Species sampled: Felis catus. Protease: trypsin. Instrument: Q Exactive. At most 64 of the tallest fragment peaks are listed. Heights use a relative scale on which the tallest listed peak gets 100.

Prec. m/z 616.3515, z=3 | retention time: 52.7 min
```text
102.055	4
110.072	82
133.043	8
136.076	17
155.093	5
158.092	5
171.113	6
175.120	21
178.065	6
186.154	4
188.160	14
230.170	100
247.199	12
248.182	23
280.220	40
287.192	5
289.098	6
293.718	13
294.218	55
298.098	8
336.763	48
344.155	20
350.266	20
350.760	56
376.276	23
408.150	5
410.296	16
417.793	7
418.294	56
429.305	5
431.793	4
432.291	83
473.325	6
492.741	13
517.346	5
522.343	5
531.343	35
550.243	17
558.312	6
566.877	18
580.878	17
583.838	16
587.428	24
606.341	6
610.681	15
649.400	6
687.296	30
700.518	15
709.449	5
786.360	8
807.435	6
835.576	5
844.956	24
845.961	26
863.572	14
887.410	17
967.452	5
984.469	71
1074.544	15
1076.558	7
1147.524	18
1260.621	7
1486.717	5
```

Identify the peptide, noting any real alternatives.
1. [+229.1629]-K[+229.1629]IYPTVHC[+57.0215]QSR, 99%

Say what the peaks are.
H immonium (110.072) | C(cam) immonium (133.043) | Y immonium (136.076) | y1-NH3 (158.092) | y1 (175.120) | tag ion (230.170) | int(C[+57.0215]Q) (289.098) | b1²⁺ (294.218) | int(HC[+57.0215]) (298.098) | y5²⁺ (344.155) | b2²⁺ (350.760) | b3²⁺ (432.291) | y8²⁺ (492.741) | b5-H2O²⁺ (522.343) | b5²⁺ (531.343) | y4 (550.243) | b6²⁺ (580.878) | b1 (587.428) | prec-NH3³⁺ (610.681) | b7²⁺ (649.400) | y5 (687.296) | b2 (700.518) | y6 (786.360) | a3 (835.576) | b3 (863.572) | y7 (887.410) | y8-NH3 (967.452) | y8 (984.469) | y9 (1147.524) | y10 (1260.621)

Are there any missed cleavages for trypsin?
After K1; 1 in total.

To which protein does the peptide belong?
Cystatin kininogen-type domain-containing protein (KNG1, A0ABI7ZEX4), residues 363 to 373.

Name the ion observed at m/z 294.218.
m/z 294.218 is due to b1²⁺, that is, the first residue (K), charge 2+.